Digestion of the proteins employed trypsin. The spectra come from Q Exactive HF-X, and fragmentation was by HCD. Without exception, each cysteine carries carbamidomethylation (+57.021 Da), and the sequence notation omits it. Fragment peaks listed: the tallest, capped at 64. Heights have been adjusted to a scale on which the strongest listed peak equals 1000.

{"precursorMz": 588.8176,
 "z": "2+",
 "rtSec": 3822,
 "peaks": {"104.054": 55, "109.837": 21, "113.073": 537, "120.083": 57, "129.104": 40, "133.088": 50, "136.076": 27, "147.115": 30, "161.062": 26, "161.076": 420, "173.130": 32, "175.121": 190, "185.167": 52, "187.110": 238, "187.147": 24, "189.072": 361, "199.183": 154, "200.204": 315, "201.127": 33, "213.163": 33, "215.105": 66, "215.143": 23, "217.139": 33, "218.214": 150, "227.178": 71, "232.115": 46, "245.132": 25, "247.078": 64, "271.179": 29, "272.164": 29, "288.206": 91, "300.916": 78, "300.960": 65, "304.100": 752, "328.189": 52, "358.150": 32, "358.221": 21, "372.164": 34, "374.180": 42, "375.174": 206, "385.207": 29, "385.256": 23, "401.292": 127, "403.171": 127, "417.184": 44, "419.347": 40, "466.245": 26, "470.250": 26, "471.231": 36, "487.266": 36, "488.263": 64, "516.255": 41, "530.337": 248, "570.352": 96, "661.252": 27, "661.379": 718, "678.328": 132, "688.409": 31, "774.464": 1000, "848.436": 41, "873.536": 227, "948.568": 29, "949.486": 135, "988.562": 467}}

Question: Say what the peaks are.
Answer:
175.121	y1
288.206	y2
401.292	y3
530.337	y4
661.379	y5
774.464	y6
873.536	y7
988.562	y8
189.072	b2
304.100	b3
403.171	b4
516.255	b5
271.179	y2-17
161.076	a2
375.174	a4
488.263	a5
185.167	int VL-28
187.110	int DV-28
199.183	int LI-28
213.163	int VL
215.105	int DV
227.178	int LI
247.078	int MD
328.189	int DVL
374.180	int LME
487.266	int LMEL
104.054	immonium M

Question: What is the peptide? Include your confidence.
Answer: GMDVLMELIR, 0.99

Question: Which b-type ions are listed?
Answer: b2, b3, b4 and b5.

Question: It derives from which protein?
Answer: Valine--tRNA ligase (valS, A0AAW9KDL0, Carnobacterium maltaromaticum), residues 725 to 734.

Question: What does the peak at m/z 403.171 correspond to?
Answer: Ion b4 is the peak at m/z 403.171: the first 4 residues (GMDV), charge 1+.